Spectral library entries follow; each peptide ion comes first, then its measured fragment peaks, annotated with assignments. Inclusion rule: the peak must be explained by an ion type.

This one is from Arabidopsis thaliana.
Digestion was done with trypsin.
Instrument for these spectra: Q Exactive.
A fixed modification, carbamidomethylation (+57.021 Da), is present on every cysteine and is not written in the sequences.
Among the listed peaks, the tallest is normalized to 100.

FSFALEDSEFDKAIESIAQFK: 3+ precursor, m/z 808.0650
picco 453.213 int. 12 "b4",
picco 493.278 int. 16 "y4",
picco 693.401 int. 15 "y6",
picco 822.434 int. 15 "y7",
picco 928.966 int. 67 "y16++",
picco 935.525 int. 21 "y8",
picco 985.487 int. 100 "y17++",
picco 1006.556 int. 16 "y9",
picco 1021.008 int. 42 "y18++",
picco 1094.538 int. 39 "y19++",
picco 1138.561 int. 26 "b20++"
Match confidence: very high, 99%

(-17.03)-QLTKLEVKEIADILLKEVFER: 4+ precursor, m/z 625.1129
picco 404.216 int. 18 "y6++",
picco 451.229 int. 15 "y3",
picco 517.303 int. 19 "y8++",
picco 526.806 int. 19 "b9++",
picco 550.300 int. 31 "y4",
picco 573.847 int. 23 "y9++",
picco 601.354 int. 10 "y15+++",
picco 631.362 int. 14 "y10++",
picco 666.879 int. 53 "y11++",
picco 668.393 int. 10 "a6",
picco 676.373 int. 59 "b12++",
picco 679.338 int. 100 "y5",
picco 682.064 int. 22 "y17+++",
picco 696.390 int. 33 "b6",
picco 723.425 int. 44 "y12++",
picco 732.915 int. 20 "b13++",
picco 779.439 int. 11 "y13-NH3++",
picco 787.942 int. 80 "y13++",
picco 795.457 int. 33 "b7",
picco 807.441 int. 92 "y6",
picco 851.986 int. 16 "y14++",
picco 920.516 int. 69 "y7",
picco 923.559 int. 9 "b8",
picco 1033.607 int. 44 "y8",
picco 1052.590 int. 6 "b9",
picco 1332.752 int. 22 "y11"
Match confidence: very high, 99%

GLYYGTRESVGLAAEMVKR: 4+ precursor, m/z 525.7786
picco 533.326 int. 43 "y4",
picco 644.007 int. 24 "y17+++",
picco 662.363 int. 61 "y5",
picco 733.403 int. 100 "y6",
picco 802.433 int. 72 "y15++",
picco 804.441 int. 93 "y7",
picco 883.963 int. 30 "y16++",
picco 963.500 int. 31 "b18++",
picco 974.545 int. 37 "y9"
Match confidence: very high, 99%